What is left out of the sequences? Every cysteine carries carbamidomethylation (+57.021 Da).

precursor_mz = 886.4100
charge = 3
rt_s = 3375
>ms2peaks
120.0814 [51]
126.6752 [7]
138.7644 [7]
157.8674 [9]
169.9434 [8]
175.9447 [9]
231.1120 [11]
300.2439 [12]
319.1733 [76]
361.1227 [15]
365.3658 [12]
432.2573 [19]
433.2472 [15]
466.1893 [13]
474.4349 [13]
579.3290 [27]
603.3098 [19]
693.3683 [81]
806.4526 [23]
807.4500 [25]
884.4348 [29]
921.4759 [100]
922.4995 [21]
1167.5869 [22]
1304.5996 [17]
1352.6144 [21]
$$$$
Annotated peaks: y3 +GSR 319.1733, y4 +L 432.2573, y5 +F 579.3290, y6 +N 693.3683, y7 +L 806.4526, y8 +D 921.4759, y12 1352.6144, b11 1304.5996, Imm-F 120.0814, y7+i 807.4500
Ranking:
- FDTPHPEGYLFGENMDLNFLGSR at M+1	90%
Modifications: none
Monoisotopic mass: 2655.2064 Da
Explained intensity: 67%
Backbone bonds with an ion: 7 of 22
Taxon: Homo sapiens
Observed mass: 2656.208 Da (M+1 peak)
Order taken from the database: F1-F11, G12-M15, G21-R23

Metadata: The specimen is from Homo sapiens. The proteins had been digested by trypsin. Peptide fragmentation: HCD.